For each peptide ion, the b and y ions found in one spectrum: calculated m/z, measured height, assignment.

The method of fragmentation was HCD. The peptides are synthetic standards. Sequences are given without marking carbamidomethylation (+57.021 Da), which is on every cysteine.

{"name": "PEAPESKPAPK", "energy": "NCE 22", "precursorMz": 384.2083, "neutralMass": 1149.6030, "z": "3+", "ions": [[147.113,12,"y1"],[206.631,19,"y4(2+)"],[227.103,33,"b2"],[244.166,55,"y2"],[270.679,3,"y5(2+)"],[298.140,49,"b3"],[314.195,80,"y6(2+)"],[315.203,8,"y3"],[370.185,5,"b7(2+)"],[395.193,6,"b4"],[412.255,100,"y4"],[418.711,7,"b8(2+)"],[427.243,56,"y8(2+)"],[454.230,34,"b9(2+)"],[462.761,56,"y9(2+)"],[502.756,18,"b10(2+)"],[524.235,53,"b5"],[527.282,32,"y10(2+)"],[540.350,3,"y5"],[611.267,25,"b6"],[627.382,9,"y6"],[739.362,5,"b7"],[756.425,4,"y7"],[836.415,2,"b8"],[853.478,5,"y8"],[907.452,3,"b9"]]}

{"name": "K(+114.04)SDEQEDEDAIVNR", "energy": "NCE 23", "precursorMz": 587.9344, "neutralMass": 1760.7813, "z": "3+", "ions": [[175.119,6,"y1"],[251.161,7,"y4(2+)"],[286.679,4,"y5(2+)"],[289.162,23,"y2"],[330.177,6,"b2"],[344.193,4,"y6(2+)"],[351.656,4,"b5(2+)"],[388.230,100,"y3"],[416.178,8,"b6(2+)"],[473.691,18,"b7(2+)"],[501.314,64,"y4"],[530.749,6,"y9(2+)"],[538.212,17,"b8(2+)"],[572.352,40,"y5"],[574.247,11,"b4"],[595.726,27,"b9(2+)"],[631.244,32,"b10(2+)"],[687.378,59,"y6"],[687.786,8,"b11(2+)"],[702.305,27,"b5"],[816.421,22,"y7"],[831.348,20,"b6"],[931.448,17,"y8"],[946.375,19,"b7"],[1060.491,6,"y9"],[1075.417,6,"b8"],[1190.444,9,"b9"],[1261.481,19,"b10"]]}

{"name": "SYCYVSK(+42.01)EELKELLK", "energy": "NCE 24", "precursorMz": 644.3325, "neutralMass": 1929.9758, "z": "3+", "ions": [[147.113,2,"y1"],[251.103,10,"b2"],[411.133,6,"b3"],[574.197,1,"b4"],[586.350,2,"y9(2+)"],[629.866,18,"y10(2+)"],[679.401,21,"y11(2+)"],[760.932,46,"y12(2+)"],[840.948,100,"y13(2+)"],[922.479,2,"y14(2+)"],[1001.588,1,"y8"],[1258.725,2,"y10"]]}

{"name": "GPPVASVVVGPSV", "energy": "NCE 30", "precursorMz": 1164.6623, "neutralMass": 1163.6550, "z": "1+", "ions": [[155.081,8,"b2"],[252.134,10,"b3"],[422.240,38,"b5"],[458.261,21,"y5"],[509.272,44,"b6"],[557.329,18,"y6"],[608.340,100,"b7"],[656.398,14,"y7"],[707.409,74,"b8"],[1047.583,7,"b12"]]}

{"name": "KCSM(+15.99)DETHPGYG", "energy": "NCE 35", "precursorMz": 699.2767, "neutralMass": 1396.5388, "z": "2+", "ions": [[239.103,25,"y2"],[289.133,10,"b2"],[296.124,9,"y3"],[376.165,2,"b3"],[393.177,100,"y4"],[503.192,12,"b8(2+)"],[530.236,6,"y5"],[551.718,2,"b9(2+)"],[580.229,15,"b10(2+)"],[631.283,5,"y6"],[635.229,4,"y11(2+)"],[638.227,5,"b5"],[661.761,7,"b11(2+)"],[760.326,4,"y7"],[767.270,3,"b6"],[868.318,7,"b7"],[875.353,4,"y8"],[1005.376,24,"b8"],[1022.388,2,"y9"],[1109.420,8,"y10"],[1269.451,5,"y11"]]}

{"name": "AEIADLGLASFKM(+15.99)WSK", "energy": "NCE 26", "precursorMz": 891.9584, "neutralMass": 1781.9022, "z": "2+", "ions": [[147.113,12,"y1"],[201.087,25,"b2"],[234.145,25,"y2"],[314.171,38,"b3"],[385.208,12,"b4"],[500.235,50,"b5"],[567.260,12,"y4"],[613.319,25,"b6"],[642.344,38,"y11(2+)"],[670.341,25,"b7"],[699.858,25,"y12(2+)"],[735.376,50,"y13(2+)"],[783.425,25,"b8"],[791.919,62,"y14(2+)"],[842.423,12,"y6"],[929.455,50,"y7"],[1000.492,75,"y8"],[1113.576,25,"y9"],[1170.598,100,"y10"],[1283.682,25,"y11"],[1398.709,25,"y12"]]}

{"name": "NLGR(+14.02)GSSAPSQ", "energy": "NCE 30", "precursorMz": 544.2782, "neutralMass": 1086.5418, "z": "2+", "ions": [[147.076,20,"y1"],[228.134,2,"b2"],[234.108,12,"y2"],[331.161,46,"y3"],[379.201,2,"b8(2+)"],[402.198,2,"y4"],[427.728,3,"b9(2+)"],[455.272,1,"b4"],[471.244,2,"b10(2+)"],[599.326,2,"b6"],[686.358,7,"b7"],[757.395,100,"b8"],[860.422,10,"y9"],[941.480,17,"b10"]]}

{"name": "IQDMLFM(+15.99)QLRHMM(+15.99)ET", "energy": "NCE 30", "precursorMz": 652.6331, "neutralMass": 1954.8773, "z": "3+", "ions": [[120.066,22,"y1"],[242.150,69,"b2"],[357.177,22,"b3"],[396.144,9,"y3"],[488.217,7,"b4"],[527.184,6,"y4"],[604.765,8,"y9(2+)"],[664.243,9,"y5"],[678.299,37,"y10(2+)"],[734.841,27,"y11(2+)"],[800.361,27,"y12(2+)"],[820.344,19,"y6"],[857.875,100,"y13(2+)"],[921.904,28,"y14(2+)"],[933.428,7,"y7"],[1061.487,5,"y8"],[1208.522,9,"y9"]]}

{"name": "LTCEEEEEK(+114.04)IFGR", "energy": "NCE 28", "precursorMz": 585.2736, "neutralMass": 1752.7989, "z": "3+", "ions": [[175.119,6,"y1"],[215.139,38,"b2"],[232.140,30,"y2"],[246.650,2,"y4(2+)"],[367.719,10,"y5(2+)"],[375.170,2,"b3"],[379.209,62,"y3"],[432.240,6,"y6(2+)"],[492.293,53,"y4"],[496.762,4,"y7(2+)"],[504.212,3,"b4"],[561.283,5,"y8(2+)"],[625.804,7,"y9(2+)"],[631.764,5,"b9(2+)"],[633.255,5,"b5"],[690.326,13,"y10(2+)"],[734.431,20,"y5"],[761.840,19,"b11(2+)"],[770.341,100,"y11(2+)"],[820.865,69,"y12(2+)"],[863.473,15,"y6"],[891.340,4,"b7"],[992.516,13,"y7"],[1020.383,5,"b8"],[1121.559,13,"y8"],[1250.601,14,"y9"],[1262.521,5,"b9"],[1379.644,5,"y10"]]}

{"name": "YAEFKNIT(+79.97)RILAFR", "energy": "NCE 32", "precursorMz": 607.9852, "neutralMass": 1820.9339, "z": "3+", "ions": [[175.119,20,"y1"],[235.108,100,"b2"],[364.150,32,"b3"],[388.250,11,"y6(2+)"],[393.224,9,"y3"],[506.309,9,"y4"],[619.393,10,"y5"],[656.368,21,"y10(2+)"],[729.903,24,"y11(2+)"],[794.424,28,"y12(2+)"],[829.943,23,"y13(2+)"],[866.441,8,"b7"]]}